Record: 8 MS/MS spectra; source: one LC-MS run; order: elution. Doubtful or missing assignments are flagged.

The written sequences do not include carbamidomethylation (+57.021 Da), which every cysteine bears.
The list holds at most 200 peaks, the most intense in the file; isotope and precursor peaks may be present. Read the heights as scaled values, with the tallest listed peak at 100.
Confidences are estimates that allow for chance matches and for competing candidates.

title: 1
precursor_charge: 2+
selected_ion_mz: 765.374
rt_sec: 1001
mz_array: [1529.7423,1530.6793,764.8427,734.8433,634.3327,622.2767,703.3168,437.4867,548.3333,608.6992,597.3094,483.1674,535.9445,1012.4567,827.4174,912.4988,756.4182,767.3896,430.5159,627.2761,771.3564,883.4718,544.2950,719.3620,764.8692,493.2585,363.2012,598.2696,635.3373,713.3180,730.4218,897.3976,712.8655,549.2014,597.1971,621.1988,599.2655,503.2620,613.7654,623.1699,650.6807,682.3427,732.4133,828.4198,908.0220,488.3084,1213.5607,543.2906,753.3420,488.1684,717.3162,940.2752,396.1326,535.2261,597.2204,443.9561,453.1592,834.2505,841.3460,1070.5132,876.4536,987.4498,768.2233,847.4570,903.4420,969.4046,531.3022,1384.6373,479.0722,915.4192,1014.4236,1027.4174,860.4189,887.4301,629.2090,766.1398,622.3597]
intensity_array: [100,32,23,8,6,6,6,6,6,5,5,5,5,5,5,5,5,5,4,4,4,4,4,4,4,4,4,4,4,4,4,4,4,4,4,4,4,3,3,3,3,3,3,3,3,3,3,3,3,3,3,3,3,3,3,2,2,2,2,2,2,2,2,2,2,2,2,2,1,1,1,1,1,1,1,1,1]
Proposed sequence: RLSADCPPDQTAAK (possible, 60%)
Matched peaks: 543.2906 (b5); 622.2767 (y12-NH3²⁺); 703.3168 (b6); 827.4174 (y8); 828.4198 (y8 iso1); 987.4498 (y9); 1012.4567 (b9); 1529.7423 (parent)

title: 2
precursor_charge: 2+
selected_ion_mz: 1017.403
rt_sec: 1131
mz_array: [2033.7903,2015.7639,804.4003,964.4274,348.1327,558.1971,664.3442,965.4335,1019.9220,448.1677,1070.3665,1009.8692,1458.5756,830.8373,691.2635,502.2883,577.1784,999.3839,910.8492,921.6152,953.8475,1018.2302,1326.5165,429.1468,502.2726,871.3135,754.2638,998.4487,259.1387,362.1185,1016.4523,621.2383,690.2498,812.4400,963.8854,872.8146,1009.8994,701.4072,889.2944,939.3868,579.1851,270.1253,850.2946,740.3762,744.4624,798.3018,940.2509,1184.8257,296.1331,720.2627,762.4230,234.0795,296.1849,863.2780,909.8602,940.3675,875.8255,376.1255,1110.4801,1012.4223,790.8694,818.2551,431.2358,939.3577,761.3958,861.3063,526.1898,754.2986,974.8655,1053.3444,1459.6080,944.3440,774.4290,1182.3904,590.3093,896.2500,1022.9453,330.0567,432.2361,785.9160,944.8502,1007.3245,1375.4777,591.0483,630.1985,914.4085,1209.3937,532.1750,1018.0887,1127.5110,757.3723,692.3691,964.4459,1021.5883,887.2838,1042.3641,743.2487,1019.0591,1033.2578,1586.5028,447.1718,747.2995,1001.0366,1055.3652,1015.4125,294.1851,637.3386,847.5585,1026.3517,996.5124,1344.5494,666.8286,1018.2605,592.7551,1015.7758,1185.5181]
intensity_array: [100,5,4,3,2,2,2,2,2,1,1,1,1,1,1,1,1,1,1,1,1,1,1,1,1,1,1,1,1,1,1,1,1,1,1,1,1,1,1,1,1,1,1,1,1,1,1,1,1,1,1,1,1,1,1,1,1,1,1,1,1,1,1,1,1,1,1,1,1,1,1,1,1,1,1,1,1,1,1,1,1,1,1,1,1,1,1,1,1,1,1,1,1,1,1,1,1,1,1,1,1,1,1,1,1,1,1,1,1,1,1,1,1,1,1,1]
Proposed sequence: TGGCAENCGYCSQSAHFK (possible, 60%)
Matched peaks: 294.1851 (y2); 348.1327 (a4); 376.1255 (b4); 429.1468 (b5-H2O); 431.2358 (y3); 447.1718 (b5); 502.2726 (y4); 558.1971 (b6-H2O); 592.7551 (y10²⁺); 690.2498 (b7); 804.4003 (y7); 850.2946 (b8); 889.2944 (b9-H2O); 909.8602 (y15²⁺); 944.3440 (b17²⁺); 944.8502 (b17²⁺ iso1); 964.4274 (y8); 965.4335 (y8 iso1); 1053.3444 (b10-NH3); 1070.3665 (b10); 1110.4801 (y9-NH3); 1127.5110 (y9); 1326.5165 (y11-H2O); 1344.5494 (y11); 1458.5756 (y12); 1586.5028 (b15-NH3); 2033.7903 (parent)

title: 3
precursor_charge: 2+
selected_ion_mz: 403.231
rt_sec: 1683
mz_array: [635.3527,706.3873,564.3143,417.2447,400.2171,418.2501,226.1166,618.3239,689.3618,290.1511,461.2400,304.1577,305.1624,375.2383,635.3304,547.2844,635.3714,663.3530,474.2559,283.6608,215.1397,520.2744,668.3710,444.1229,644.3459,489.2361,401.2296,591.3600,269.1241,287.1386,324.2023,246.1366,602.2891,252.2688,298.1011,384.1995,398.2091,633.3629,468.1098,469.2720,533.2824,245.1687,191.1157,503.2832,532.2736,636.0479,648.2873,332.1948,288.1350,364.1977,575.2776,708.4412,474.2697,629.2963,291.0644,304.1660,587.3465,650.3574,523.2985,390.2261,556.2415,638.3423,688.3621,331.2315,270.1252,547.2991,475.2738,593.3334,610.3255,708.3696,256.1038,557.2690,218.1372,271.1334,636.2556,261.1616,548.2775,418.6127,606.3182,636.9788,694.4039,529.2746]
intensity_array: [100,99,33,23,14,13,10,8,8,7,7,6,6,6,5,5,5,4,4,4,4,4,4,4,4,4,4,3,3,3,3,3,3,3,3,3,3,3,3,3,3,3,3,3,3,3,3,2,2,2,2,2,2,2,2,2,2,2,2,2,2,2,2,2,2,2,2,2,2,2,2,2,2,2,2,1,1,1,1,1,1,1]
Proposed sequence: VAAFLER (confident, 99%)
Matched peaks: 261.1616 (internal-FL); 287.1386 (y2-NH3); 290.1511 (internal-AAF); 304.1577 (y2); 332.1948 (internal-AFL); 400.2171 (y3-NH3); 417.2447 (y3); 418.2501 (y3 iso1); 461.2400 (internal-AFLE); 547.2844 (y4-NH3); 564.3143 (y4); 618.3239 (y5-NH3); 635.3527 (y5); 689.3618 (y6-NH3); 706.3873 (y6)

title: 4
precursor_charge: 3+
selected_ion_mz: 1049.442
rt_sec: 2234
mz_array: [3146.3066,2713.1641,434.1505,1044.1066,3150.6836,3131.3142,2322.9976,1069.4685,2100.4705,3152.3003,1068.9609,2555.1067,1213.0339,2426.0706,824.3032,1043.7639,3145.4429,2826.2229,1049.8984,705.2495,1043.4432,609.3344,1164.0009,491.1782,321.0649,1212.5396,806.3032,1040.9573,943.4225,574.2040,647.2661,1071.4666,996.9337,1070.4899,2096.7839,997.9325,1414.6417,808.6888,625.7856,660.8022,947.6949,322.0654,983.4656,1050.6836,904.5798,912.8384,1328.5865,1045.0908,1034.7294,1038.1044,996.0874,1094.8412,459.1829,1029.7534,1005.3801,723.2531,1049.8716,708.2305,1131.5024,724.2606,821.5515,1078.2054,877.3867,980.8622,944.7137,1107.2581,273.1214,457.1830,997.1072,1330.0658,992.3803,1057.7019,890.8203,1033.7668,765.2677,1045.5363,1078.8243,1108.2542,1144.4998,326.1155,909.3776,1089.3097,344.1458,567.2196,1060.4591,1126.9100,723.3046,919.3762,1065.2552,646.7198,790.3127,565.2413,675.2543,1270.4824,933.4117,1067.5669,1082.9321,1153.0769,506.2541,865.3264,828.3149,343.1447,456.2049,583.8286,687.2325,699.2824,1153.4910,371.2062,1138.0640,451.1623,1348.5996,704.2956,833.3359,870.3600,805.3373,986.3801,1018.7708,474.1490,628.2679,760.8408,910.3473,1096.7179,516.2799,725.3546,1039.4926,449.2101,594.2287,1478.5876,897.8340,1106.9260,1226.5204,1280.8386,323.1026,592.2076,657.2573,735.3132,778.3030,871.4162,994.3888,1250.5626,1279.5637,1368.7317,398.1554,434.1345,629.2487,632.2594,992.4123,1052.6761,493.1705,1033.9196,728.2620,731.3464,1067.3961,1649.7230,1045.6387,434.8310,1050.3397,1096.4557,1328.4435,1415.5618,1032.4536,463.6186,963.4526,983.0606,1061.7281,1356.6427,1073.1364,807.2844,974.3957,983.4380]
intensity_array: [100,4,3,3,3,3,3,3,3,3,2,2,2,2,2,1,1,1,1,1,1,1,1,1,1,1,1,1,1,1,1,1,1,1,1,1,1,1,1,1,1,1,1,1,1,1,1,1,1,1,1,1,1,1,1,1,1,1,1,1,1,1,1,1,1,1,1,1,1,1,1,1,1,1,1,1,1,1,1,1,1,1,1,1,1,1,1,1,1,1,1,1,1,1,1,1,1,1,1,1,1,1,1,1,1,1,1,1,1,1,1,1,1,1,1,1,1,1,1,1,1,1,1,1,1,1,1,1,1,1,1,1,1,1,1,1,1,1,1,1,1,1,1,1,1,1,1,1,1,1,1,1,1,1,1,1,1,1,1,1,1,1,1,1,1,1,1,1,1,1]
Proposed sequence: CCLGTMTWGSQNTEAEAHEQMDYALSR (possible, 60%)
Matched peaks: 321.0649 (b2); 434.1505 (b3); 491.1782 (b4); 574.2040 (b5-H2O); 592.2076 (b5); 609.3344 (y5); 660.8022 (y11²⁺); 705.2495 (b6-H2O); 723.2531 (b6); 724.2606 (b6 iso1); 760.8408 (y13²⁺); 806.3032 (b7-H2O); 824.3032 (b7); 983.4656 (y8); 992.3803 (b8-H2O); 996.0874 (y26³⁺); 996.9337 (y17²⁺); 1043.4432 (parent-H2O³⁺); 1043.7639 (parent-NH3³⁺); 1044.1066 (parent-NH3³⁺ iso1); 1060.4591 (y19-NH3²⁺); 1067.3961 (b9); 1068.9609 (y19²⁺); 1069.4685 (y19²⁺ iso1); 1153.4910 (y20-NH3²⁺); 1212.5396 (y21²⁺); 1213.0339 (y21²⁺ iso1); 1328.5865 (y23²⁺); 1649.7230 (y14); 2322.9976 (y20); 2555.1067 (y22); 2713.1641 (y24); 2826.2229 (y25); 3146.3066 (parent)

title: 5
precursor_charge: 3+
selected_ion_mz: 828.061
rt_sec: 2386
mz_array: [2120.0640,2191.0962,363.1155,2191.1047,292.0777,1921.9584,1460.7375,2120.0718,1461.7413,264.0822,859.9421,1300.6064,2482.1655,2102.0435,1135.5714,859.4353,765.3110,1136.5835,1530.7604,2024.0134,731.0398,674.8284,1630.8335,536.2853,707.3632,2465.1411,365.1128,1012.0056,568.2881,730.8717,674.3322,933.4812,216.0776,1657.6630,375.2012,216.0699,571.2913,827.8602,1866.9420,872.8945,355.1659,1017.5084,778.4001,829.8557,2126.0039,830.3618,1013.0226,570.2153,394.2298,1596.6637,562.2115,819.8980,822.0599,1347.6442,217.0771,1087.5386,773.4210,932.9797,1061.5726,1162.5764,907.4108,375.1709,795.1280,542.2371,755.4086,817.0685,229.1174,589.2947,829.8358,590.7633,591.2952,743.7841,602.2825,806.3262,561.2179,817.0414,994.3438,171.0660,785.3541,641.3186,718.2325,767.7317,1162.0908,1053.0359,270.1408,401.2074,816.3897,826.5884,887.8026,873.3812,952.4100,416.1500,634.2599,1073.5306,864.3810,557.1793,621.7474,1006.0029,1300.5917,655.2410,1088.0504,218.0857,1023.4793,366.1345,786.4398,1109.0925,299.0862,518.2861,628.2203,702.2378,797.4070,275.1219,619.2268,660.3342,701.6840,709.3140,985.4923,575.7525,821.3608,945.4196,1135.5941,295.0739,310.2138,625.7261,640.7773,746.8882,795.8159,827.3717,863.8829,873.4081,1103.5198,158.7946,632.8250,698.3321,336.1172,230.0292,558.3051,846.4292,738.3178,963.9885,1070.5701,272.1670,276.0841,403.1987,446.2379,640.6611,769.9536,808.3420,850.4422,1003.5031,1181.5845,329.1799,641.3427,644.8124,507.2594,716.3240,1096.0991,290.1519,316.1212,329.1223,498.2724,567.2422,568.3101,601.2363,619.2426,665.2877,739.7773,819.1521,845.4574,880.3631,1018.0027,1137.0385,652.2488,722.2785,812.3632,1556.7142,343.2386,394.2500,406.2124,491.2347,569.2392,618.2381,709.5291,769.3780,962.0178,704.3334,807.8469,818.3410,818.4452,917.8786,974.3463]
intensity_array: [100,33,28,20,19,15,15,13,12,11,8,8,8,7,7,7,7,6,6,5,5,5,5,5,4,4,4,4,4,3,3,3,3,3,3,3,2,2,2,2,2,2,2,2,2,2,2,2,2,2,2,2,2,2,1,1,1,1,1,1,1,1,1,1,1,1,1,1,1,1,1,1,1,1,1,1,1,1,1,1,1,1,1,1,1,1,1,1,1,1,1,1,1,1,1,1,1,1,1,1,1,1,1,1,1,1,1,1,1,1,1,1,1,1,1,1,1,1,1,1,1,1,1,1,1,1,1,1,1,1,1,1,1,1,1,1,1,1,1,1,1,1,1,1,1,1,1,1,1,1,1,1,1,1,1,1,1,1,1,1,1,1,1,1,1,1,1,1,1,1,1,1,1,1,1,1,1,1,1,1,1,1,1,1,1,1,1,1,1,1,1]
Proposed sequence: CMAPTGFSVAIPDGYEMQVRPR (probable, 90%)
Matched peaks: 264.0822 (a2); 272.1670 (y2); 292.0777 (b2); 336.1172 (internal-DGY); 363.1155 (b3); 403.1987 (internal-PTGF); 561.2179 (b5); 562.2115 (internal-PDGYE); 568.2881 (y9²⁺); 589.2947 (internal-PTGFSV); 618.2381 (b6); 674.3322 (y11²⁺); 674.8284 (y11²⁺ iso1); 707.3632 (y19³⁺); 730.8717 (y12²⁺); 731.0398 (y20³⁺); 765.3110 (b7); 786.4398 (y6); 822.0599 (parent-H2O³⁺); 850.4422 (y15-H2O²⁺); 859.4353 (y15²⁺); 859.9421 (y15²⁺ iso1); 932.9797 (y16²⁺); 1003.5031 (y18-NH3²⁺); 1012.0056 (y18²⁺); 1087.5386 (y20-NH3²⁺); 1135.5714 (y9); 1136.5835 (y9 iso1); 1347.6442 (y11); 1460.7375 (y12); 1461.7413 (y12 iso1); 1630.8335 (y14); 1921.9584 (y17); 2102.0435 (y19-H2O); 2120.0640 (y19); 2191.0962 (y20); 2482.1655 (parent)

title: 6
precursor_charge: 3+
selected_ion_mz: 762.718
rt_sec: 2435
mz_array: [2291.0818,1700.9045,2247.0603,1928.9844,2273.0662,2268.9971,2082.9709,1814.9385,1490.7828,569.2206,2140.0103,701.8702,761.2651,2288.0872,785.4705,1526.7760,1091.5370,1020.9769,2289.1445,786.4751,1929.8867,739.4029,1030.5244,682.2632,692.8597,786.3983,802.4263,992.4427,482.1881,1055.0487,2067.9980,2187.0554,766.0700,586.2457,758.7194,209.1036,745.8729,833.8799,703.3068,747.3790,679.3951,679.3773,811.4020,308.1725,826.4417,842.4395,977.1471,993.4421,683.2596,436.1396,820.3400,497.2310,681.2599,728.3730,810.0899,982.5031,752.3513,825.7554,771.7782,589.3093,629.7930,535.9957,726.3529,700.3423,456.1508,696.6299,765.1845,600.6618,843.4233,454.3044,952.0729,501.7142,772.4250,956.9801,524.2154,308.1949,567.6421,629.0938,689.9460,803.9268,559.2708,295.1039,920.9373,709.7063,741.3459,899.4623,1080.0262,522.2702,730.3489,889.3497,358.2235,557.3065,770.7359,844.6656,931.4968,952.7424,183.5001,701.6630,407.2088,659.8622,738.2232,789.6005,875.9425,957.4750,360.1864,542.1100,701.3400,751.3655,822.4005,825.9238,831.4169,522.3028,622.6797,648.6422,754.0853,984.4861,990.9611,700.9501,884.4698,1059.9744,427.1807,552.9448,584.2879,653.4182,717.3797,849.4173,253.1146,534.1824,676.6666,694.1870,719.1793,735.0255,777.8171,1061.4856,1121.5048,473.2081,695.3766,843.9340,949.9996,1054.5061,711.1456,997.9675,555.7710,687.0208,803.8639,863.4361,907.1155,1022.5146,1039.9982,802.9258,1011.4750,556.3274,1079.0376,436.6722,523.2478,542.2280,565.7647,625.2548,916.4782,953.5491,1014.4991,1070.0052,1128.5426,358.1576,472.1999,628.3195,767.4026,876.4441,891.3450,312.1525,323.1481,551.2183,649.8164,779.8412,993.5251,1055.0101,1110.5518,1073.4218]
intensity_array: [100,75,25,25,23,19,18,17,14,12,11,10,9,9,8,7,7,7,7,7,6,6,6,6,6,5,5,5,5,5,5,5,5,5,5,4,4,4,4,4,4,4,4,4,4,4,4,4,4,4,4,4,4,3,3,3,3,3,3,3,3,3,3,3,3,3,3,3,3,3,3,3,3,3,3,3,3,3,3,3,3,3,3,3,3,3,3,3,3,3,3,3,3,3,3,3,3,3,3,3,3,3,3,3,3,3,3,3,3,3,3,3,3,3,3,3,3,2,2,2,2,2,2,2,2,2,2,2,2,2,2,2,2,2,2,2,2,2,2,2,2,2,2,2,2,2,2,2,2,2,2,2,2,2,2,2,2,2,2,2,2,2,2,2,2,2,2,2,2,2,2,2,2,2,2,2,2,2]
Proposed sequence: DLENNPIGDFEFSRPTPPLK (probable, 90%)
Matched peaks: 308.1949 (internal-PPL); 358.1576 (b3); 454.3044 (y4); 472.1999 (b4); 569.2206 (b5-NH3); 586.2457 (b5); 659.8622 (y11²⁺); 717.3797 (y12²⁺); 745.8729 (y13²⁺); 802.4263 (y14²⁺); 802.9258 (y14²⁺ iso1); 842.4395 (y15-NH3²⁺); 899.4623 (y16-NH3²⁺); 1490.7828 (y13); 1700.9045 (y15); 1814.9385 (y16); 1928.9844 (y17); 1929.8867 (b17); 2140.0103 (b19)

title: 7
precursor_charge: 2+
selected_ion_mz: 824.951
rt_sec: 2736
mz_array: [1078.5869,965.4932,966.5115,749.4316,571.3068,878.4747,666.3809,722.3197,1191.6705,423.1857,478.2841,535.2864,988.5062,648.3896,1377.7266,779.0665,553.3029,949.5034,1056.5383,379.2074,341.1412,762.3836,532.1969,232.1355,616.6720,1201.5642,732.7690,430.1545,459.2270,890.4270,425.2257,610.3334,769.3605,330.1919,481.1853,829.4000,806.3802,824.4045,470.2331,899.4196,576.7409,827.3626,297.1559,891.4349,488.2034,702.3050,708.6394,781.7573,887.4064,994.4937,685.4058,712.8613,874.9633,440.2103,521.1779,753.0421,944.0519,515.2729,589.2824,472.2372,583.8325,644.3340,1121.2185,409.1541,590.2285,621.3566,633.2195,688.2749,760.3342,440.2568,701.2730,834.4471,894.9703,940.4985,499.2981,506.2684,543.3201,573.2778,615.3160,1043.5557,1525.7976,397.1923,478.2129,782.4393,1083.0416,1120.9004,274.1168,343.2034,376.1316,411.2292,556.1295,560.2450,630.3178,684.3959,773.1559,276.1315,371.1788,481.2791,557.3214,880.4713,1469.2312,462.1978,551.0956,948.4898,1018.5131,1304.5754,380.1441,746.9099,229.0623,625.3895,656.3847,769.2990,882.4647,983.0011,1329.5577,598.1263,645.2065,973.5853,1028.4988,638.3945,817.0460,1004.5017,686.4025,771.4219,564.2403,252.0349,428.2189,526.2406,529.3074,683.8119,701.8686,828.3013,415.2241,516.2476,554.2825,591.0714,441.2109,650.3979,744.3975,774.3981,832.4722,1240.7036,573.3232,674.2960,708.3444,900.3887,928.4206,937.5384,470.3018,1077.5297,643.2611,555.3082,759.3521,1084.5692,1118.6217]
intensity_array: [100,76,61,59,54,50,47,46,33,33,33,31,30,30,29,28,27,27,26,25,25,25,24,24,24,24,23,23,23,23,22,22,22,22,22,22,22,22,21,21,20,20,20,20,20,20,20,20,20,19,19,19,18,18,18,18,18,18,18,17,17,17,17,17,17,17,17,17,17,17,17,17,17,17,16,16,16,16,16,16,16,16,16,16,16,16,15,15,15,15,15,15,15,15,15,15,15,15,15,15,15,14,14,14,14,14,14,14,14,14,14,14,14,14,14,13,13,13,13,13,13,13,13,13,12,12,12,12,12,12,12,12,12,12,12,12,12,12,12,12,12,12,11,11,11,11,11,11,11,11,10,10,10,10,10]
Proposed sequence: SVGVDLLSETGIVGFR (confident, 99%)
Matched peaks: 343.2034 (b4); 379.2074 (y3); 440.2103 (b5-H2O); 441.2109 (b5-H2O iso1); 478.2841 (y4); 553.3029 (b6-H2O); 571.3068 (b6); 648.3896 (y6); 666.3809 (b7-H2O); 684.3959 (b7); 749.4316 (y7); 771.4219 (b8); 878.4747 (y8); 882.4647 (b9-H2O); 948.4898 (y9-NH3); 965.4932 (y9); 1078.5869 (y10); 1191.6705 (y11)

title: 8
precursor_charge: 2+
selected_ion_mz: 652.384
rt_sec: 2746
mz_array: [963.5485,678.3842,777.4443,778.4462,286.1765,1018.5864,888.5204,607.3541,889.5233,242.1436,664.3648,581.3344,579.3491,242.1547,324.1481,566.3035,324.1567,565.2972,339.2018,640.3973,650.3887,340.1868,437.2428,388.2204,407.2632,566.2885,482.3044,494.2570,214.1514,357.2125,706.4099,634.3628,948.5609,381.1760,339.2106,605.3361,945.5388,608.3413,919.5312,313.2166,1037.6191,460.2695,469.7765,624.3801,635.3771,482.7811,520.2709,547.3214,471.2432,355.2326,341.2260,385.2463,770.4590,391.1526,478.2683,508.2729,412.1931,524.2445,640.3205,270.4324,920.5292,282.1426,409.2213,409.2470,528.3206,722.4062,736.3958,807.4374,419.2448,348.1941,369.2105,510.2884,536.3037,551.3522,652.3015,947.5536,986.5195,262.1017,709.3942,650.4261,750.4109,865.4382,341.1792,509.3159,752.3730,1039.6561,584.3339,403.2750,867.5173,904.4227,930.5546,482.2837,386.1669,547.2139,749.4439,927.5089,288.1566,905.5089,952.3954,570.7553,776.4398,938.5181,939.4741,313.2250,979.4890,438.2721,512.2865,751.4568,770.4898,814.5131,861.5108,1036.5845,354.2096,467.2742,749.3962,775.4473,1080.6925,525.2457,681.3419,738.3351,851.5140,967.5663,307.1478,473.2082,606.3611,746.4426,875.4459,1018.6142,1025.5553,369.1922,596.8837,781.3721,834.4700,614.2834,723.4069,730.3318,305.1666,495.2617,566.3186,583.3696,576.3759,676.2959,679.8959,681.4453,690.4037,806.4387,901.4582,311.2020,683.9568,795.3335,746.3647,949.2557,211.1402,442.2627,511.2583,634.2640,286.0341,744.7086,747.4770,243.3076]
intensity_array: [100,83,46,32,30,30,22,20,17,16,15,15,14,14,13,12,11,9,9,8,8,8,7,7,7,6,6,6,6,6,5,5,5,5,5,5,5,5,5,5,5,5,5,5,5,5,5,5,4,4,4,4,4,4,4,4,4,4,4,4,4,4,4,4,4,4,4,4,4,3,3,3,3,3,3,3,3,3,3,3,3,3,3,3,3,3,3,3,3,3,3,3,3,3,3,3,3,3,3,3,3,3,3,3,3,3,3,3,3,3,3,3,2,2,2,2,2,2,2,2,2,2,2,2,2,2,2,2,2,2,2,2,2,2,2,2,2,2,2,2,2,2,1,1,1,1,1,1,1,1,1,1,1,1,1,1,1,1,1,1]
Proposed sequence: GAIVPPEIGLAPLG (probable, 90%)
Matched peaks: 214.1514 (a3); 242.1547 (b3); 286.1765 (y3); 324.1567 (internal-PPE); 339.2018 (y4-H2O); 340.1868 (internal-PEI); 355.2326 (internal-IGLA); 357.2125 (y4); 407.2632 (internal-IVPP); 438.2721 (b5); 494.2570 (internal-PPEIG); 495.2617 (internal-PPEIG iso1); 510.2884 (internal-PEIGL); 640.3973 (y7); 664.3648 (b7); 777.4443 (b8); 778.4462 (b8 iso1); 834.4700 (b9); 945.5388 (y10-H2O); 947.5536 (b10); 963.5485 (y10); 1018.5864 (b11)

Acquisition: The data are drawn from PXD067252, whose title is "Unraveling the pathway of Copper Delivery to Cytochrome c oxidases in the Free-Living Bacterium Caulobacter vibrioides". Taxonomy: Caulobacter vibrioides NA1000. The study examines how Caulobacter vibrioides delivers copper to its aa3-type and cbb3-type cytochrome c oxidases, including the roles of the FixI ATPase, the PccA chaperone, CtaG and the outer membrane receptor TccA. Label-free proteomics compared whole-cell proteomes of wild type and Cu-trafficking or oxidase mutants, and of cells grown aerobically or microaerobically in PYE medium. Experimental condition: strain: NA1000; material: whole cells. Proteins were cut into peptides with trypsin. Which instrument? timsTOF Pro.